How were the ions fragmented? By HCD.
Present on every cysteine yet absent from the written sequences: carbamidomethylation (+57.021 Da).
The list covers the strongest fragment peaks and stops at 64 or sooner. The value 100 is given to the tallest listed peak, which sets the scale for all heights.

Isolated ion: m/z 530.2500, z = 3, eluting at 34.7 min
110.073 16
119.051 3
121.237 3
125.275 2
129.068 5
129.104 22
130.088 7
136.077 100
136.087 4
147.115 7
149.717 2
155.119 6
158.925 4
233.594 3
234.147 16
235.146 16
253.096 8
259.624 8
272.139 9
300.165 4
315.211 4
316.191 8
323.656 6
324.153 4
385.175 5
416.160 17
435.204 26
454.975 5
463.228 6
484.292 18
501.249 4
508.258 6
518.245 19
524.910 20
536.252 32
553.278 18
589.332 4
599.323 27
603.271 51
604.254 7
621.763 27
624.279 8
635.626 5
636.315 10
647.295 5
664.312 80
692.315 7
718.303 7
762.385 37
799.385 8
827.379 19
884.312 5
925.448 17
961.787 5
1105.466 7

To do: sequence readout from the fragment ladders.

The precursor at m/z 530.2500, charge 3+, has a neutral mass of 1587.728 Da.

Starting from water plus a proton (19.018), the y series reads from the C-terminus:
y1 147.115: +128.097 = K
y2 234.147: +87.032 = S
y4 484.292: +250.145 = tentatively H + L/I, order unknown
y5 599.323: +115.031 = D
y6 762.385: +163.062 = Y
y7 925.448: +163.063 = Y
Gap from the last y ion to MH+: 663.29 = a stretch of undetermined residues

The b series goes from the N-terminus, and its starting value is a proton (1.007):
b2 272.139: +271.132 = tentatively D + R, order unknown
b3 435.204: +163.065 = Y
b4 536.252: +101.048 = T
b5 664.312: +128.060 = Q
b6 827.379: +163.067 = Y
b8 1105.466: +278.087 = tentatively D + Y, or M + M(+15.99), order unknown

Combined: [271.132 Da]YTQYYD[250.145 Da]SK. These steps give only the mass of each gap.

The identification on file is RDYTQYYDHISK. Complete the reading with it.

The gap of 271.132 is RD, calculated 271.128.
The gap of 250.145 is HI, calculated 250.143.
Its calculated mass is 1587.732 Da, and the precursor gives 1587.728.

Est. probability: 0.90
What each peak is: imm Y 136.077 | b5 664.312 | y6 762.385 | b4 536.252 | b9^2+ 621.763 | y5 599.323 | b3 435.204 | y1-18 129.104 | b4-18 518.245 | b6 827.379 | y4 484.292 | y7 925.448 | int YDH 416.160 | y2 234.147 | imm H 110.073 | a5 636.315 | b2 272.139 | a6 799.385 | b4-18^2+ 259.624 | int DH 253.096 | y1 147.115 | b8 1105.466 | y1-17 130.088 | b5-18^2+ 323.656 | y7^2+ 463.228 | a4 508.258 | y5^2+ 300.165